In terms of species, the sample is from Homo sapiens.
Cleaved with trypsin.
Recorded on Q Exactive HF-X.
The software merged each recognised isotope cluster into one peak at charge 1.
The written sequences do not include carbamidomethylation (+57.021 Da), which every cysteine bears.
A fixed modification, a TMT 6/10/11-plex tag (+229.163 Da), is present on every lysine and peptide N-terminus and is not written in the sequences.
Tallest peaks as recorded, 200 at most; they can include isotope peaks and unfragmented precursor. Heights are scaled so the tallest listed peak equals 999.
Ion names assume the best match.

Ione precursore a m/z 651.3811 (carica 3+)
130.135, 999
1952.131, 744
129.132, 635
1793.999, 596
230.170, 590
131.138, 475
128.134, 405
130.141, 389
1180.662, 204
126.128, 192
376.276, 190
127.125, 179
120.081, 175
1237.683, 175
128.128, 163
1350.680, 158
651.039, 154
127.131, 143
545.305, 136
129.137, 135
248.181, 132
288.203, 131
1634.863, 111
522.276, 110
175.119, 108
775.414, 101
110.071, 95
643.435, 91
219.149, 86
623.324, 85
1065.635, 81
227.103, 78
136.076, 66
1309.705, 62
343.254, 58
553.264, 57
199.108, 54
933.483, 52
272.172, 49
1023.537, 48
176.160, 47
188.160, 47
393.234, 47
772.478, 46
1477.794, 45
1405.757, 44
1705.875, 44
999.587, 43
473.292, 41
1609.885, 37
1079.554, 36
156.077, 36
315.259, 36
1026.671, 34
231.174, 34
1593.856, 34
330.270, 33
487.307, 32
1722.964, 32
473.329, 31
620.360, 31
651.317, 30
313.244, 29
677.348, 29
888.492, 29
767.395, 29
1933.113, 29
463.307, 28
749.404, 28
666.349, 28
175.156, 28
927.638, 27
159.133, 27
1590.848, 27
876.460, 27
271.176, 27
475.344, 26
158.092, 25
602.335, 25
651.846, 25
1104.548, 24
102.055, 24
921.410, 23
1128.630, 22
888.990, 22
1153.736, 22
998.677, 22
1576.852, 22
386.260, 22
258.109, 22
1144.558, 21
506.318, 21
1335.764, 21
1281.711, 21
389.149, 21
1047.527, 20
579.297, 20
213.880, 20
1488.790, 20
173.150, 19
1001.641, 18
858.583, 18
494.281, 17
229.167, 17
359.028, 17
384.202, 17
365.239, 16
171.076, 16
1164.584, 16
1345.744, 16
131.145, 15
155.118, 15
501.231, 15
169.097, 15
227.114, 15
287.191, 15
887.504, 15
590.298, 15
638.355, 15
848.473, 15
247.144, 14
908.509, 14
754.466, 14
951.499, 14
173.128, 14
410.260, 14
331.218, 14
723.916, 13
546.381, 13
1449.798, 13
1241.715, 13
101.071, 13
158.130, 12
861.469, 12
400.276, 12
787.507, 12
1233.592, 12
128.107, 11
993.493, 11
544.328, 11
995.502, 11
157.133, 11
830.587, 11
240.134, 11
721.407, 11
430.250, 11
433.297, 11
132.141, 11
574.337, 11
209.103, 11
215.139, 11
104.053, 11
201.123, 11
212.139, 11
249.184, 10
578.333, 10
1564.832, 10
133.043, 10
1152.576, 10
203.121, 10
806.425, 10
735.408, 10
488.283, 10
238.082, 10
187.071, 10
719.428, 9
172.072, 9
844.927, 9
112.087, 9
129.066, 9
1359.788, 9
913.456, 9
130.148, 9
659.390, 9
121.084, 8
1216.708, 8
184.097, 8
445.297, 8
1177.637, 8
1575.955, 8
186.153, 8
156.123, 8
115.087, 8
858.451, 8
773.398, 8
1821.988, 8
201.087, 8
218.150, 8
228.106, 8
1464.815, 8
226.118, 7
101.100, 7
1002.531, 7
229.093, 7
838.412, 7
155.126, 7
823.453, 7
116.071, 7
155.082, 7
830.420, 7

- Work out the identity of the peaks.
  immonium E = 102.06, reporter ion = 126.13, reporter ion = 127.13, reporter ion = 127.13, reporter ion = 128.13, reporter ion = 128.13, reporter ion = 129.13, reporter ion = 129.14, reporter ion = 130.14, reporter ion = 130.14, reporter ion = 130.15, reporter ion = 131.14, reporter ion = 131.15, reporter ion+i = 132.14, immonium Y = 136.08, tag ion = 230.17, tag ion+i = 231.17, a1 = 315.26, b1 = 343.25, y1 = 376.28, y2 = 475.34, b2 = 506.32, y3 = 546.38, y4 = 643.44, y9^2 = 723.92, y5-H2O = 754.47, y5 = 772.48, y6 = 887.50, y7 = 1002.53, b5 = 1065.64, b6 = 1180.66, a7 = 1281.71, b7 = 1309.71, y8 = 1359.79, a9 = 1449.80, b9 = 1477.79, b10 = 1576.85, y10 = 1609.89, precursor = 1952.13

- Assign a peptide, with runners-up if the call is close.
  LYSKDDEPAVK [0.99]